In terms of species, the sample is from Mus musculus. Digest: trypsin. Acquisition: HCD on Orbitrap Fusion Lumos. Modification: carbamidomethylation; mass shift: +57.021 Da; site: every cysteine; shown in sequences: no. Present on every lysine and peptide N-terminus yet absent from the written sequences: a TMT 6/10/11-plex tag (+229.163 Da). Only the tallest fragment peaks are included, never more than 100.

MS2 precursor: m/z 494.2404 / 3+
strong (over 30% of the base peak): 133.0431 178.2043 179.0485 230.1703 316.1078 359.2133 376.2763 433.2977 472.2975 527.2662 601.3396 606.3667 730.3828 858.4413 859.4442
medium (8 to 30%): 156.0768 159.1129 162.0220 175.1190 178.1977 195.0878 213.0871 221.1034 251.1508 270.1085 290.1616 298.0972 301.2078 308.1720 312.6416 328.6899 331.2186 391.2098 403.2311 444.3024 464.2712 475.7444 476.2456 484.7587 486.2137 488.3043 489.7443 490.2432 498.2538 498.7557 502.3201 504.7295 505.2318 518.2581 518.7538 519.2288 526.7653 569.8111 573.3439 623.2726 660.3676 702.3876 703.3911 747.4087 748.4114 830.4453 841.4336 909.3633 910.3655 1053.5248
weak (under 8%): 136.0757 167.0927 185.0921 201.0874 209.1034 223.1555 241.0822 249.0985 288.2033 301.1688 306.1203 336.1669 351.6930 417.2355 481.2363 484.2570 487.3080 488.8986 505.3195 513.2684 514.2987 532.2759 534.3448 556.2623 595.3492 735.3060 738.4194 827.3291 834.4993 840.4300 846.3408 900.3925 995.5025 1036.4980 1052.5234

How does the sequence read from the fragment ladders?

Precursor neutral mass is 1479.699 Da (m/z 494.2404, charge state 3+).

y series | from C-terminus | start H2O + H+ (19.018):
y1 179.0485: +160.0307 = C(+57.02)
y2 316.1078: +137.0593 = H
y4 486.2137: +170.1059 = maybe A + V, or G + L/I; order not shown
y5 623.2726: +137.0589 = H
Delta (MH+ - last y): 857.43 = a gap that this step does not resolve

The b ions, taken from the N-terminus, build up from a proton (1.007):
b1 359.2133: +358.2060 = E with the terminal +229.16
b2 472.2975: +113.0842 = L/I
b3 601.3396: +129.0421 = E
b4 730.3828: +129.0432 = E
b5 858.4413: +128.0585 = Q
b6 995.5025: +137.0612 = H
b7 1052.5234: +57.0209 = G
The gap from the last b ion to the whole peptide (MH+, less water) is 410.17, which corresponds to a gap that this step does not resolve

Between the cleavages of b 1052.5234 and y 316.1078, by the precursor mass: 113.08 = L/I

The matched peptide is ELEEQHGIHC, calculated mass 1479.698 Da. The masses do not tell L from I, so that choice is not read from the ladders.

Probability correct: 99%
Fragment matches: 179.0485 -> y1, 316.1078 -> y2, 486.2137 -> y4, 623.2726 -> y5, 359.2133 -> b1, 472.2975 -> b2, 601.3396 -> b3, 730.3828 -> b4, 858.4413 -> b5, 995.5025 -> b6, 498.2538 -> b6^2+, 1052.5234 -> b7, 526.7653 -> b7^2+, 298.0972 -> y2-H2O, 840.4300 -> b5-H2O, 489.7443 -> b6-NH3^2+, 331.2186 -> a1, 444.3024 -> a2, 573.3439 -> a3, 702.3876 -> a4, 830.4453 -> a5, 308.1720 -> internal-HGI, 133.0431 -> imm(C(cam)), 230.1703 -> cleaved tag